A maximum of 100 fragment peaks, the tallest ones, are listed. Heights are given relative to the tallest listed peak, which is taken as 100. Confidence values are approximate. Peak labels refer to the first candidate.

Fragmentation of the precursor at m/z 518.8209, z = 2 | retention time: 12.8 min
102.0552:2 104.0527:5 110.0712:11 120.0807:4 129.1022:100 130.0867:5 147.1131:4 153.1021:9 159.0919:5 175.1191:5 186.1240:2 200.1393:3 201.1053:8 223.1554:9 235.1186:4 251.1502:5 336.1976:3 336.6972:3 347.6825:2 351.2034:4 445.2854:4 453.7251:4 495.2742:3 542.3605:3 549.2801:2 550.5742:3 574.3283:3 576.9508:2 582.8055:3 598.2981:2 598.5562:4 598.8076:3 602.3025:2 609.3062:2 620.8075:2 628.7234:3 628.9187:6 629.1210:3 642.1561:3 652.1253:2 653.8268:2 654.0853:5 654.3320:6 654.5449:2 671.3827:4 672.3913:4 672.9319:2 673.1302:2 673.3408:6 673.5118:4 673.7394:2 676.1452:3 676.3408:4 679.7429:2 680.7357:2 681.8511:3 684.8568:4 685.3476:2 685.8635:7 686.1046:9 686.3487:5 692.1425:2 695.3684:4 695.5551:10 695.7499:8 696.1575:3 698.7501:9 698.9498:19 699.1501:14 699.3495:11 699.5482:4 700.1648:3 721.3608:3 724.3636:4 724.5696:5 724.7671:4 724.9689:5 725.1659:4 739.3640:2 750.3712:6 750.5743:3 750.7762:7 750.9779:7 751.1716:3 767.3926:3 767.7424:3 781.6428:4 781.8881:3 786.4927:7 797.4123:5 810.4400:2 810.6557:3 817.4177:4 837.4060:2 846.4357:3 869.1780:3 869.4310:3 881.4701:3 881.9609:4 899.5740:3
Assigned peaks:
y1 147.1131
y5 542.3605
y7 786.4927
y8 899.5740
b2 251.1502
b4 495.2742
y1-H2O 129.1022
y1-NH3 130.0867
a2 223.1554
imm M 104.0527
imm H 110.0712
Shortlist:
  HILMPIGKK [90%]
Elemental formula: C48H85N13O10S; Calculated mass: 1035.6263 Da; Error: +0.9 ppm; Matched intensity: 29%; Bond coverage: 4 of 8; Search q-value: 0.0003; Residues the ladder does not order: L3-M4, P5-K8

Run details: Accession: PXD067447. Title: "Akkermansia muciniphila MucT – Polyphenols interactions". The sample analysed here came from Akkermansia muciniphila ATCC BAA-835. Conditions of this sample: strain: MucT (ATCC BAA-835); material: cells; medium: basal medium; treatment: vehicle control; time: 21 h. The digesting enzyme was trypsin. Acquisition: HCD on Orbitrap Exploris 480.